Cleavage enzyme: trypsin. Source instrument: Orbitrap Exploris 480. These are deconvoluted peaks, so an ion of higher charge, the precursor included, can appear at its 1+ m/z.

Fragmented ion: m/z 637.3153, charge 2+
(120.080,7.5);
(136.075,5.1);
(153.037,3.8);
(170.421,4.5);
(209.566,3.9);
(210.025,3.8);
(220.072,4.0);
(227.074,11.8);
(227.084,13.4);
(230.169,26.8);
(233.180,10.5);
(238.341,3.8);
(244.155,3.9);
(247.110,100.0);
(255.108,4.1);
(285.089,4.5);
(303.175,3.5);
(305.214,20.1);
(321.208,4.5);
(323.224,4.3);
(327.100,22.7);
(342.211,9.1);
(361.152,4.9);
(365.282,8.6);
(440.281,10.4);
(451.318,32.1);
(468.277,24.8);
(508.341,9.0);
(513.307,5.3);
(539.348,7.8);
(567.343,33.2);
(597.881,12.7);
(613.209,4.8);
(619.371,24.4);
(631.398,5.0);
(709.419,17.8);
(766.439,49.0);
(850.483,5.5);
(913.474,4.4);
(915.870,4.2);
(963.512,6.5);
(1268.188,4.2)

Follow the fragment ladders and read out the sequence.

The precursor is at m/z 637.3153, its charge is 2+, and its neutral mass is 1272.616 Da.

b-ion series, N-terminus onward, starting at 1.007 (a proton):
b1 468.277: +467.270 = Y with the terminal +304.21
b2 567.343: +99.066 = V
b4 709.419: +142.076 = perhaps A + A
b5 766.439: +57.020 = G
b6 913.474: +147.035 = M(+15.99)
Delta (MH+ - H2O - last b): 342.14 = a gap (residues unknown)

Reading, N- to C-terminus: [+304.2071]-YV[142.076]GM[+15.9949][342.14] (unresolved stretches are given as masses).

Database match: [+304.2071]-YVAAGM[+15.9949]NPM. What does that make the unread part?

Gap 142.076 -> AA (142.074)
Gap 342.14 -> NPM (342.136)
Whole peptide: calculated 1272.617 Da, measured 1272.616.

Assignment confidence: 0.99
Interpreted peaks: y2 (247.110) | y3 (361.152) | b1 (468.277) | b2 (567.343) | b4 (709.419) | b5 (766.439) | b6 (913.474) | b7-CH4SO (963.512) | a1 (440.281) | a2 (539.348) | immonium Y (136.075) | cleaved tag (305.214)